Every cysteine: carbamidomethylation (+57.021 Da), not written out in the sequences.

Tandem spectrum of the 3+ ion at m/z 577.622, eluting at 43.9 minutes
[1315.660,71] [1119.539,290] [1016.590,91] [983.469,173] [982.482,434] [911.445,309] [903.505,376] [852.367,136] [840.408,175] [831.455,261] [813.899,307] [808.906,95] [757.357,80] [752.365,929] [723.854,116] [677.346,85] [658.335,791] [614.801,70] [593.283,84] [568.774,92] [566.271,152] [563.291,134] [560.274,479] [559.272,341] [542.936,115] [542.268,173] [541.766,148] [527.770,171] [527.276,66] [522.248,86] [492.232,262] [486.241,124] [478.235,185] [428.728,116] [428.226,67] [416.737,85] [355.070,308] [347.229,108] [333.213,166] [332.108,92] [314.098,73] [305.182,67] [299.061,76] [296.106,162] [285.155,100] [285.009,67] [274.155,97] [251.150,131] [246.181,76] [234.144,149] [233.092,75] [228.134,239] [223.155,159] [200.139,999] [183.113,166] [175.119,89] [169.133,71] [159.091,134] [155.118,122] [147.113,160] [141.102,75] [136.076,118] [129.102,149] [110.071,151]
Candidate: NLGMPVHAAYNSELSK - 99%
Chemical formula: C75H119N21O24S
Theoretical neutral mass: 1729.8458 Da
Intensity explained: 49%
Bonds covered: 12 of 15
From protein: Protein dispatched homolog 1 (DISP1, Q96F81)
Residues: 1226-1241
Observed mass: 1729.844 Da
Order not shown by the fragments: P5-V6, N11-E13
Assignments: imm(H) 110.071; y1-H2O 129.102; imm(Y) 136.076; y1 147.113; a2 200.139; b2 228.134; y2 234.144; b3 285.155; y3 347.229; y10^2 560.274; y12^2 658.335; y6 677.346; y13^2 723.854; y14^2 752.365; y15^2 808.906; y7 840.408; y8 911.445; y9 982.482; y10 1119.539; y12 1315.660

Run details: Sample origin: Homo sapiens. The sample: strain: U2OS; material: cells; genotype: overexpression of TMEM55B-GFP; extract: GFP immunoprecipitation, gel bands. For digestion, trypsin was used. Mass spectrometer: Orbitrap Fusion Lumos. Fragmentation method: HCD.